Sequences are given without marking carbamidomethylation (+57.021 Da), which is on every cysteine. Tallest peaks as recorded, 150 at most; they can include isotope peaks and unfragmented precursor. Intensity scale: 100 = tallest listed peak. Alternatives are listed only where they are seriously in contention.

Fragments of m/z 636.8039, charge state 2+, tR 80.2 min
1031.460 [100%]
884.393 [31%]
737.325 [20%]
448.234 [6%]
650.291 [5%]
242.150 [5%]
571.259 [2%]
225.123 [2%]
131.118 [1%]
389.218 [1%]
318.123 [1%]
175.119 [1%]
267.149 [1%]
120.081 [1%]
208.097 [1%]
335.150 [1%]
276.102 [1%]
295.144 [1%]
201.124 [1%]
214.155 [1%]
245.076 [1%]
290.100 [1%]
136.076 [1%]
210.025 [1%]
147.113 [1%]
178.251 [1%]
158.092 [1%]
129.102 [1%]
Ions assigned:
175.119 y1 +R
335.150 y2 +C
448.234 y3 +I
650.291 y5 +SD
737.325 y6 +S
884.393 y7 +F
1031.460 y8 +F
242.150 b2 +LQ
389.218 b3 +F
158.092 y1-NH3
318.123 y2-NH3
571.259 y9-H2O^2
225.123 b2-NH3
214.155 a2
267.149 int FF-CO
290.100 int SSD
295.144 int FF
120.081 F immonium
Suggested sequence: LQFFSSDICR
Confidence: almost certain, 99%
Close rivals: nothing close
Modifications: only the fixed ones
Chemical formula: C56H85N15O17S
Monoisotopic mass: 1271.5969 Da
Protein match: Platelet glycoprotein 4 (CD36, P16671)
Residues: 264-273
Taxon: Homo sapiens
Measured neutral mass: 1271.593 Da
Cleavage: one end was not made by the enzyme
Order not fixed by the main ion series: L1-Q2, S6-D7

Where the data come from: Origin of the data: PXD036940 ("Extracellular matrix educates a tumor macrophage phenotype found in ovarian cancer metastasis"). Sample species: Homo sapiens. Recorded for this sample: clinical group: ovarian cancer metastasis; extract: ECM enrichment, urea solubilization, trypsin digest. Protease for the digest: trypsin. The instrument in this experiment was Q Exactive.